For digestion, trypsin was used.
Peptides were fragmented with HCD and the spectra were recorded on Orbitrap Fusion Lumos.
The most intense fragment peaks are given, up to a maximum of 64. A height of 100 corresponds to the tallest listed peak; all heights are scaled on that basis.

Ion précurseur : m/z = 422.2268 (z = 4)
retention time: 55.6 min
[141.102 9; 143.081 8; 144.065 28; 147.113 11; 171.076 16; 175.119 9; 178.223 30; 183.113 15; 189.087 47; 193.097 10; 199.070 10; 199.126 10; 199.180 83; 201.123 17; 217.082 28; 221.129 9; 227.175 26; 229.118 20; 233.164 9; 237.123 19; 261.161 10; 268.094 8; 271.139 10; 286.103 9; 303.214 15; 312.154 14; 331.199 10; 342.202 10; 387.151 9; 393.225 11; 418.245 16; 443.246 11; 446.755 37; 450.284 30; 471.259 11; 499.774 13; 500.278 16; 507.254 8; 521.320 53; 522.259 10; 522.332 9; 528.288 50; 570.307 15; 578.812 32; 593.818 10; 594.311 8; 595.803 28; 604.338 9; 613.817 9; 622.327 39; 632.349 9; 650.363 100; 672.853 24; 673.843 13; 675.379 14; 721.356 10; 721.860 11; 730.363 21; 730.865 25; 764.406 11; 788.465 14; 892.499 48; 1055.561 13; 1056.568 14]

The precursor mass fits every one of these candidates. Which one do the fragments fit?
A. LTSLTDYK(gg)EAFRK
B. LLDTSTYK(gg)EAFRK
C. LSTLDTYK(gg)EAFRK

Choose B, LLDTSTYK(gg)EAFRK.

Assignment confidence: high
Marked peaks: [(147.113, "y1"), (171.076, "internal-TS-H2O"), (189.087, "internal-TS"), (199.070, "internal-DT-H2O"), (199.180, "a2"), (201.123, "internal-LD-CO"), (217.082, "internal-DT"), (227.175, "b2"), (229.118, "internal-LD"), (261.161, "y4(2+)"), (303.214, "y2"), (342.202, "b3"), (443.246, "b4"), (446.755, "y6(2+)"), (450.284, "y3"), (507.254, "internal-TYK(gg)"), (521.320, "y4"), (528.288, "y7(2+)"), (578.812, "y8(2+)"), (613.817, "y9-NH3(2+)"), (622.327, "y9(2+)"), (632.349, "y5-H2O"), (650.363, "y5"), (672.853, "y10(2+)"), (721.356, "y11-H2O(2+)"), (721.860, "y11-NH3(2+)"), (730.363, "y11(2+)"), (730.865, "y11(2+) iso1"), (892.499, "y6"), (1055.561, "y7"), (1056.568, "y7 iso1")]